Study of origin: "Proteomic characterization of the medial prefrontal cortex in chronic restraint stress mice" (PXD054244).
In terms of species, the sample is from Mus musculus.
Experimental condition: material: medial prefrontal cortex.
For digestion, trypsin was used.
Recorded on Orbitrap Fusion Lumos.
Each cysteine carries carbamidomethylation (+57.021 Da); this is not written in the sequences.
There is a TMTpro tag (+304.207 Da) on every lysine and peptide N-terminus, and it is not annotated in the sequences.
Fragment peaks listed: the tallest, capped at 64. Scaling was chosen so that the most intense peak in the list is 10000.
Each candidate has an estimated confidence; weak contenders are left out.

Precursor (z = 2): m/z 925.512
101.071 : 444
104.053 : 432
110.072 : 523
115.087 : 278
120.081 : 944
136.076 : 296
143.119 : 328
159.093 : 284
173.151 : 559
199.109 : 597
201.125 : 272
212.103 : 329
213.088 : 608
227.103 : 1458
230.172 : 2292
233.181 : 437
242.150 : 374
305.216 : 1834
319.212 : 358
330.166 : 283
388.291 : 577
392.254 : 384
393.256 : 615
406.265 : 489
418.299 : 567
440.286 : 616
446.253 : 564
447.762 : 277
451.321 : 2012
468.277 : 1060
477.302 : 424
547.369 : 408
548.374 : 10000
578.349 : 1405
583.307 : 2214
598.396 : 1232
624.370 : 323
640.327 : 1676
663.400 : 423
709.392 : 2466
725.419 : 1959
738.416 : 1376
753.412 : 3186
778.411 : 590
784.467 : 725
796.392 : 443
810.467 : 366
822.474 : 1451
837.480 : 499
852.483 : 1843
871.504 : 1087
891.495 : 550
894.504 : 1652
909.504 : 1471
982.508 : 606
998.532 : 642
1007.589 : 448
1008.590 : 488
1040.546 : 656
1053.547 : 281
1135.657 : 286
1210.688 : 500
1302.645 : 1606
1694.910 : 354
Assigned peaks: 451.321 (y1 +K) | 548.374 (y2 +P) | 663.400 (y3 +D) | 810.467 (y4 +F) | 998.532 (y6 +GM) | 1210.688 (y8 +LV) | 468.277 (b1 +Y) | 583.307 (b2 +D) | 640.327 (b3 +G) | 753.412 (b4 +L) | 852.483 (b5 +V) | 909.504 (b6 +G) | 1040.546 (b7 +M) | 1302.645 (b9 +FD) | 891.495 (b6-H2O) | 440.286 (a1) | 725.419 (a4) | 213.088 (int. DP) | 104.053 (imm M) | 120.081 (imm F) | 136.076 (imm Y) | 305.216 (tag ion)
Candidate: YDGLVGMFDPK (very high, 99%)
Mods: only the fixed ones | Molecular formula: C73[13C]14H134N14[15N]4O23S | Calculated monoisotopic mass: 1848.9941 Da | Explained intensity: 55% | Cleavages seen: 10 of 10 | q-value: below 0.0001 | Source protein: Histidine--tRNA ligase, cytoplasmic (Hars1, Q61035) | Protein positions: 363-373 | Observed mass: 1849.009 Da